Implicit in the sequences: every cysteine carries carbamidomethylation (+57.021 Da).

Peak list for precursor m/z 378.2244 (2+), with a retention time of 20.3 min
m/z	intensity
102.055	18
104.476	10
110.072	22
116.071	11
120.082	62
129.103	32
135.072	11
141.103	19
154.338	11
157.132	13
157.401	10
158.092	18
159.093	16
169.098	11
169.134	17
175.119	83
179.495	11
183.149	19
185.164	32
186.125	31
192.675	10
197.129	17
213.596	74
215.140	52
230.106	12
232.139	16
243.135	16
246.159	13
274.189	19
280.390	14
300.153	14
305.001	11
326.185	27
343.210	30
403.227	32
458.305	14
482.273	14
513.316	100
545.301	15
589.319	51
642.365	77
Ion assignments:
- 102.06: E immonium
- 158.09: y1-NH3
- 175.12: y1
- 215.14: a2
- 243.14: b2
- 246.16: y2
- 300.15: b3
- 326.19: y3-NH3
- 343.21: y3
- 513.32: y5
- 642.37: y6
Best match: IEGLPAR
Confidence: 99%
Modifications: none | Formula: C33H58N10O10 | Monoisotopic mass: 754.4337 Da | Mass error: +0.7 ppm | Bonds covered: 6 of 6 | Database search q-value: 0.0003 | Neutral mass: 754.434 Da

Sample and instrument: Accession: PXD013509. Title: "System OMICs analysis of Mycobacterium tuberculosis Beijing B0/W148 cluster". The analysed material came from Mycobacterium tuberculosis. Conditions of this sample: material: cells; medium: Middlebrook 7H9 with OADC; extract: whole-cell lysate, in-gel trypsin digest. Protein digestion was performed with trypsin. The mass spectrometer was Q Exactive.